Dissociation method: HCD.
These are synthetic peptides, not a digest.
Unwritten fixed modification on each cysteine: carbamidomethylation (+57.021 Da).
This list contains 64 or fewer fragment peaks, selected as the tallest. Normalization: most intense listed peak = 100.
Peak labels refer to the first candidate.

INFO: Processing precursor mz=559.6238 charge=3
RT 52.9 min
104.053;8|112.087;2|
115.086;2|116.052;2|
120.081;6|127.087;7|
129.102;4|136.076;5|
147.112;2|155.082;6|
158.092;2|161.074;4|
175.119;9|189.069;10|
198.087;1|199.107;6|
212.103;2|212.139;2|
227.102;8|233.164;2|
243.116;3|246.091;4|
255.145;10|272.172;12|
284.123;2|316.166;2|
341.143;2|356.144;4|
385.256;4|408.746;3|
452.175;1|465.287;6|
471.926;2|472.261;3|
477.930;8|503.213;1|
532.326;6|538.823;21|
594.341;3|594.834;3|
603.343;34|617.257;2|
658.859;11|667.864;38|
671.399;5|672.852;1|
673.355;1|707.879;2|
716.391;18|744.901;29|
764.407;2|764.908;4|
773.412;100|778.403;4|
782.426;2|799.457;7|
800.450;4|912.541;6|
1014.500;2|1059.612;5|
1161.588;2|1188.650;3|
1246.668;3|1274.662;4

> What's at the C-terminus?
Arginine (R)

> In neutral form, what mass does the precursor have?
Take the m/z, subtract 1.00728, multiply what remains by 3, and you get 1675.850 Da.

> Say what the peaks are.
{"y1 +R": 175.12, "y2 +P": 272.17, "y3 +L": 385.26, "y4 +F": 532.33, "y6(2+) +QR": 408.75, "y7(2+) +I": 465.29, "y8(2+) +F": 538.82, "y9(2+) +E": 603.34, "y10(2+) +E": 667.86, "y11(2+) +P": 716.39, "y11(3+)": 477.93, "y12(2+) +G": 744.90, "y13(2+) +G": 773.41, "b2 +MG": 189.07, "b3 +G": 246.09, "y1-NH3": 158.09, "y2-NH3": 255.15, "y5-NH3": 671.40, "y6-NH3": 799.46, "y7-NH3": 912.54, "y8-NH3": 1059.61, "y9-NH3": 1188.65, "y9-H2O(2+)": 594.34, "y9-NH3(2+)": 594.83, "y10-H2O(2+)": 658.86, "y11-NH3(2+)": 707.88, "y13-H2O(2+)": 764.41, "a2": 161.07, "int GP-CO": 127.09, "int GP": 155.08, "int PE-CO": 199.11, "int GGP": 212.10, "int PE": 227.10, "int GPE": 284.12, "int GGPE": 341.14, "int PEE": 356.14, "int PEEF": 503.21, "M immonium": 104.05, "R-NH3 immonium": 112.09, "F immonium": 120.08}

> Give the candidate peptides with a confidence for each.
MGGPEEFIQRFLPR - 0.99